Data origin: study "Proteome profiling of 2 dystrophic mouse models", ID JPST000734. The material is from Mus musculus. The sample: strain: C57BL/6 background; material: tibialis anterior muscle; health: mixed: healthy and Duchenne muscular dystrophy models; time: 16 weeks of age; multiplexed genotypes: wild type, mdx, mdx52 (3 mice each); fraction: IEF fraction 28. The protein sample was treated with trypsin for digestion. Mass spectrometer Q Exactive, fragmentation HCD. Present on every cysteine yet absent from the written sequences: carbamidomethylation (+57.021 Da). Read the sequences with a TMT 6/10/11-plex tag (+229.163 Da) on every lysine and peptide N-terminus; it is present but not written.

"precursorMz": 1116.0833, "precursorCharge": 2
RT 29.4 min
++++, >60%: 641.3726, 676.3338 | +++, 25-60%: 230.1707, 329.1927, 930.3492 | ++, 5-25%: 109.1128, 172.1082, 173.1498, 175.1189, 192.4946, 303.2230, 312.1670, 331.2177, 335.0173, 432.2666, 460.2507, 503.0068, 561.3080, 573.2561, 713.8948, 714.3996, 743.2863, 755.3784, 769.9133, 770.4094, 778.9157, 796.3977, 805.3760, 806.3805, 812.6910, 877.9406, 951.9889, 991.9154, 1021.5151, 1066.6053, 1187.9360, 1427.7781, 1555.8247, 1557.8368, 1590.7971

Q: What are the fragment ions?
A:
y1+	175.1189
whole tag	230.1707
a1+	303.2230
y3-NH3+	312.1670
y3+	329.1927
b1+	331.2177
b2+	432.2666
b3+	561.3080
y6+	641.3726
b4+	676.3338
y11++	713.8948
y11++ 13C	714.3996
b5+	805.3760
b13++	951.9889
y12+	1555.8247
b10+	1590.7971

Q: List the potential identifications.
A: TTEDEPSEKDALQPGR
Match confidence: very strong, 99%

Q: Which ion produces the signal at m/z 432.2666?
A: That's b2+ at m/z 432.2666, in other words the first 2 residues (TT), charge 1+.

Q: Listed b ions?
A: b1, b2, b3, b4, b5, b10 and b13.

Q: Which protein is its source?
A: Fructose-1,6-bisphosphatase isozyme 2 (Fbp2, P70695), residues 143 to 158.